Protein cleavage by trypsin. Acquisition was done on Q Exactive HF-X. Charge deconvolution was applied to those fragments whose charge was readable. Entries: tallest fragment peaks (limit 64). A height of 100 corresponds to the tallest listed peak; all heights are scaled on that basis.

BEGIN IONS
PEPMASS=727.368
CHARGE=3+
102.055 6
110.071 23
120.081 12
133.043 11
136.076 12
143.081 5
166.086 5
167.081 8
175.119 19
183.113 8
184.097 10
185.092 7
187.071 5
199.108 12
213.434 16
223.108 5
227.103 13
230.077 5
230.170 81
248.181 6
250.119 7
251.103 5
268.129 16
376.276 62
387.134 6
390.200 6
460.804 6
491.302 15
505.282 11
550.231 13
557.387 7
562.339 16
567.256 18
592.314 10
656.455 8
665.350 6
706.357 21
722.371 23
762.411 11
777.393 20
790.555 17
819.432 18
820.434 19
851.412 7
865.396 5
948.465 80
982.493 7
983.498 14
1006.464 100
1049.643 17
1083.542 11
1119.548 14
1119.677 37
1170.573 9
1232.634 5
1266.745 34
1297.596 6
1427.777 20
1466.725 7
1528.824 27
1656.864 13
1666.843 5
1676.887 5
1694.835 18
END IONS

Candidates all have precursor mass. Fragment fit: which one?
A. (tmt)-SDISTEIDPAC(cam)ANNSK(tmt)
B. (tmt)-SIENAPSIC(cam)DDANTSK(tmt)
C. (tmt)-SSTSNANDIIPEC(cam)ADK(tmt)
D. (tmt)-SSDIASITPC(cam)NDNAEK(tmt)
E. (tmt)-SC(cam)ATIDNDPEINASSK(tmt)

The answer is C, (tmt)-SSTSNANDIIPEC(cam)ADK(tmt). Count of matched b and y ions: 1 for A, 1 for B, 13 for C, 1 for D and 2 for E.

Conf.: 0.99
Ions assigned: [(102.055, "imm. E"), (133.043, "imm. C(cam)"), (230.170, "whole tag"), (376.276, "y1"), (387.134, "internal-PEC(cam)"), (491.302, "y2"), (505.282, "b3"), (562.339, "y3"), (592.314, "b4"), (706.357, "b5"), (722.371, "y4"), (777.393, "b6"), (851.412, "y5"), (948.465, "y6"), (1006.464, "b8"), (1119.548, "b9"), (1232.634, "b10")]